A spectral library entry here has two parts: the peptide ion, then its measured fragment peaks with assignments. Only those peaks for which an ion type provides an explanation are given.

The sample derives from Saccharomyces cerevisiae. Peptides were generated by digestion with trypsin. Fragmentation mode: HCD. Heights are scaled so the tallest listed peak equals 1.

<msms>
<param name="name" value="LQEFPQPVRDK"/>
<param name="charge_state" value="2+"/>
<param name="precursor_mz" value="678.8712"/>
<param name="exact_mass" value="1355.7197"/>
<msms>
<pt mz="129.103" intensity="0.08" ann="y_1-H2O"/>
<pt mz="130.088" intensity="0.08" ann="y_1-NH3"/>
<pt mz="147.114" intensity="0.12" ann="y_1"/>
<pt mz="214.155" intensity="0.06" ann="a_2"/>
<pt mz="225.123" intensity="0.14" ann="b_2-NH3"/>
<pt mz="226.121" intensity="0.09" ann="PQ internal"/>
<pt mz="242.151" intensity="0.48" ann="b_2"/>
<pt mz="258.109" intensity="0.09" ann="QE internal"/>
<pt mz="262.138" intensity="0.07" ann="y_2"/>
<pt mz="371.193" intensity="0.39" ann="b_3"/>
<pt mz="420.238" intensity="0.07" ann="y_7++"/>
<pt mz="614.366" intensity="0.23" ann="y_5"/>
<pt mz="839.477" intensity="1.00" ann="y_7"/>
<pt mz="986.550" intensity="0.25" ann="y_8"/>
<pt mz="1115.589" intensity="0.38" ann="y_9"/>
</msms>
</msms>
Confidence: 0.99